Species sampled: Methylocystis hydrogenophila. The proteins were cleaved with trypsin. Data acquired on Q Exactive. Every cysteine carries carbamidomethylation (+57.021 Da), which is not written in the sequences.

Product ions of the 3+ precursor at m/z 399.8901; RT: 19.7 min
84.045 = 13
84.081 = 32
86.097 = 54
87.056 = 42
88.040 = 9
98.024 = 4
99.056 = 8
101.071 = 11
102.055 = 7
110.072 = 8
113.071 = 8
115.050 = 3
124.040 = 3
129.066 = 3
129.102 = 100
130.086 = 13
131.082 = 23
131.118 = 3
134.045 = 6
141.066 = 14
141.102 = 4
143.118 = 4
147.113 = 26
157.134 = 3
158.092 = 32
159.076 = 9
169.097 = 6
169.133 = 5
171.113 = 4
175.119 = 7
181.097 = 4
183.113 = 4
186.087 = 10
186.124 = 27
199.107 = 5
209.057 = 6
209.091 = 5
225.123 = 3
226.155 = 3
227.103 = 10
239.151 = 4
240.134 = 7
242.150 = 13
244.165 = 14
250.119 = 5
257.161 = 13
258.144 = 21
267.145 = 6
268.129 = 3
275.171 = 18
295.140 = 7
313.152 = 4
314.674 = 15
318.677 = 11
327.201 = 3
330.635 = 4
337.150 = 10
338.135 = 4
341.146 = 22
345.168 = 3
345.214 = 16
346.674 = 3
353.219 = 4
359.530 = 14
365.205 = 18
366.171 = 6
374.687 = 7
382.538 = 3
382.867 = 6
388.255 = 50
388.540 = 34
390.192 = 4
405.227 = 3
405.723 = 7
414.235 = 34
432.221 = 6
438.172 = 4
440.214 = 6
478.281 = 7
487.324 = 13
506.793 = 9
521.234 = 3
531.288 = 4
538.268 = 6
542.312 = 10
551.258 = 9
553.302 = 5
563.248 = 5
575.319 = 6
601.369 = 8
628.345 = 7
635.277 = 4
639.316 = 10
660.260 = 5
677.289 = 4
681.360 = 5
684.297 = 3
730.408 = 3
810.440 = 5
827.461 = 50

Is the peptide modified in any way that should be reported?
None.

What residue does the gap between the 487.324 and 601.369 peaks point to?
The spacing of 114.045 matches asparagine (N), whose residue mass is 114.043.

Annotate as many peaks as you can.
  147.11 y1
  275.17 y2
  388.26 y3
  487.32 y4
  244.17 y4²⁺
  601.37 y5
  730.41 y6
  827.46 y7
  414.24 y7²⁺
  478.28 y8²⁺
  506.79 y9²⁺
  542.31 y10²⁺
  186.09 b2
  129.10 y1-H2O
  130.09 y1-NH3
  257.16 y2-H2O
  258.14 y2-NH3
  810.44 y7-NH3
  405.23 y7-H2O²⁺
  405.72 y7-NH3²⁺
  87.06 a1
  158.09 a2
  327.20 int. NVL
  341.15 int. PEN
  440.21 int. PENV
  553.30 int. PENVL
  681.36 int. PENVLQ
  84.05 immonium E-H2O
  84.08 immonium K-NH3
  86.10 immonium L/I
  101.07 immonium Q
  102.06 immonium E

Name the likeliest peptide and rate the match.
NAGKPENVLQK - 0.99